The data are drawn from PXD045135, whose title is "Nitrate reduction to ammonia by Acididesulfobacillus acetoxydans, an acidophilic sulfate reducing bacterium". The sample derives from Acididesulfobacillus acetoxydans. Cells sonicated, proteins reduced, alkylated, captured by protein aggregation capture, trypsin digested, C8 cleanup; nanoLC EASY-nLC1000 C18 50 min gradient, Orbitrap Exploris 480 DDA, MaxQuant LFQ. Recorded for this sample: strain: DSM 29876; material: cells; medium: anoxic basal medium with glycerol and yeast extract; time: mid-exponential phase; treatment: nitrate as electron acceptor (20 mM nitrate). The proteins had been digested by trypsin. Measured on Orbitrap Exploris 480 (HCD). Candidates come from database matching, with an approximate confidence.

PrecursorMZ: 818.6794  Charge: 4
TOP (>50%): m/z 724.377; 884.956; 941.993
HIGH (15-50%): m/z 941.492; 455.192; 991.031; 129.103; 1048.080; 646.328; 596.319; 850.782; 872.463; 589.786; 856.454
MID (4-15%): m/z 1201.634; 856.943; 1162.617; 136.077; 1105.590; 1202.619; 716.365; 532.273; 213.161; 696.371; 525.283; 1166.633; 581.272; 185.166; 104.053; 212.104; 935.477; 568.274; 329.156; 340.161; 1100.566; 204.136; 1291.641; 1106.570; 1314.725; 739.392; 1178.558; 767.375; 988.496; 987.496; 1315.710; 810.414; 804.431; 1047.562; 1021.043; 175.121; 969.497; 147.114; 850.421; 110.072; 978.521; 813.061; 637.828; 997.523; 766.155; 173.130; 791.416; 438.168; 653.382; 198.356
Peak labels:
147.114,y1
204.136,y2
716.365,y8
872.463,y9
987.496,y10
1100.566,y11
1201.634,y12
1314.725,y13
739.392,y14²⁺
856.454,y16²⁺
884.956,y17²⁺
941.492,y18²⁺
991.031,y19²⁺
1047.562,y20²⁺
329.156,b3
525.283,b5
596.319,b6
724.377,b7
935.477,b9
532.273,b10²⁺
1178.558,b11
589.786,b11²⁺
1291.641,b12
646.328,b12²⁺
129.103,y1-H2O
969.497,y10-H2O
581.272,b11-NH3²⁺
185.166,LV-CO internal
212.104,PN internal
213.161,LV internal
340.161,QPN internal
455.192,PNQD internal
568.274,PNQDL internal
136.077,immonium Y
941.993,y18²⁺ iso1
988.496,y10 iso1
Match: DGRPVAQPNQDLVLGAYYLTIDRPGATGEGK
Reliability: 99%
Other contenders: n/a
PTMs: none | Formula: C143H227N41O47 | Calculated mass: 3270.6633 Da | Mass error: +7.7 ppm | Cleavages seen: 20 of 30 | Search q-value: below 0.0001 | Source protein: DNA-directed RNA polymerase subunit beta' (rpoC, A0A8S0WLQ8) | Protein positions: 484-514 | Taxon: Acididesulfobacillus acetoxydans | Precursor neutral mass: 3270.688 Da